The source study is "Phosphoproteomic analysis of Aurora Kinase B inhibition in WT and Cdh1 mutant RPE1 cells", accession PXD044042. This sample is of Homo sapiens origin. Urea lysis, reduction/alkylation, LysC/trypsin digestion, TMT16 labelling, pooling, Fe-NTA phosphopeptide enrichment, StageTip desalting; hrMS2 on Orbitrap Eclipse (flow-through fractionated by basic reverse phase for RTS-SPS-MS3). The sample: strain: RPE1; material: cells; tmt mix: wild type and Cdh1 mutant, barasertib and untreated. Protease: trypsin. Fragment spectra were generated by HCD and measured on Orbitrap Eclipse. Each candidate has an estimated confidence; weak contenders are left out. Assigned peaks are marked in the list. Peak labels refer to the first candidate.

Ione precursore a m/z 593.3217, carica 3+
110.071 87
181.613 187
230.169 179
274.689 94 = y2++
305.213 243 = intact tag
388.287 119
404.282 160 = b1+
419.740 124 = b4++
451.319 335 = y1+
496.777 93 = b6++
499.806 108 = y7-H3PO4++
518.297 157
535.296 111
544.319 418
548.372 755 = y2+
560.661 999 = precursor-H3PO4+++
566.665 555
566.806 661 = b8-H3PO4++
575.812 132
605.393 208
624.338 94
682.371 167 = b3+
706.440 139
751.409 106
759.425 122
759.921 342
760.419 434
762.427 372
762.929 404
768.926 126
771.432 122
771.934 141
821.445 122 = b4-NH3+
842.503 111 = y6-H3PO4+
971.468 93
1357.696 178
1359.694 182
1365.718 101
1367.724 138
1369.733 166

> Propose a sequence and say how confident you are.
- (+304.21)-VYDRPGAS(+79.97)PK(+304.21) - confident

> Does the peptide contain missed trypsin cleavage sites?
No.

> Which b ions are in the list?
b1, b3, b4 and b6.